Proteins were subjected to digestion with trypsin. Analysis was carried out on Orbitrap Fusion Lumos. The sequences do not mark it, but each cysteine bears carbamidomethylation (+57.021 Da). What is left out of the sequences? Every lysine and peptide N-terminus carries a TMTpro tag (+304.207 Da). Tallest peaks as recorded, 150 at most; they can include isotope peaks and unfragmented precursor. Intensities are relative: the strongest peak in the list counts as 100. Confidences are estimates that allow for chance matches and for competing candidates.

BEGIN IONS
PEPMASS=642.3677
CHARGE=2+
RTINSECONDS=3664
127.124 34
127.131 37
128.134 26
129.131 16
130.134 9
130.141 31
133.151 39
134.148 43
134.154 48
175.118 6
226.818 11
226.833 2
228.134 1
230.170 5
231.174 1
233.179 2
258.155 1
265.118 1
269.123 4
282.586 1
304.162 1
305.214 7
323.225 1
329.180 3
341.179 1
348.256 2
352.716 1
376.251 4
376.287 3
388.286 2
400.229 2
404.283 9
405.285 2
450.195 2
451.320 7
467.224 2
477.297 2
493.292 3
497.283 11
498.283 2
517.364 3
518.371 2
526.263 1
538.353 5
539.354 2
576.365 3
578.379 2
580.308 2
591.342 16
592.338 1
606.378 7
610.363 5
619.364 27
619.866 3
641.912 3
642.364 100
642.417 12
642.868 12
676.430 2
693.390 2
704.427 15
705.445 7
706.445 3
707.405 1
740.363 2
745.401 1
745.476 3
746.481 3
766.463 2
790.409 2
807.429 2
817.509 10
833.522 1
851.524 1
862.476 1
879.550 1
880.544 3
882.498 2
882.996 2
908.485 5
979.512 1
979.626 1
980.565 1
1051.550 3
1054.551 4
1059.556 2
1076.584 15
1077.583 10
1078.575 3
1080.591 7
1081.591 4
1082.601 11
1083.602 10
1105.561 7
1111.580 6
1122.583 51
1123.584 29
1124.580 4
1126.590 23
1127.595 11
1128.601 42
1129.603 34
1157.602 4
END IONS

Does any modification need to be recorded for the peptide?
Yes. On the peptide: formylation on T7.

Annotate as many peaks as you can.
y1 at 175.118, y2 at 304.162, y3 at 467.224, y4 at 580.308, y5 at 693.390, y6 at 807.429, y7 at 908.485, b1 at 376.251, b2 at 477.297, b3 at 591.342, b4 at 704.427, b5 at 817.509, b6 at 980.565, y3-NH3 at 450.195, y6-NH3 at 790.409, a1 at 348.256, a4 at 676.430, prec(2+) at 642.364, whole tag at 305.214, reporter at 127.124, reporter at 127.131, reporter at 128.134, reporter at 129.131, reporter at 130.134, reporter at 130.141, reporter at 133.151, reporter at 134.148, reporter at 134.154, prec(2+) iso1 at 642.868

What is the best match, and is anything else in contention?
ATNLLYT(fo)R [0.90]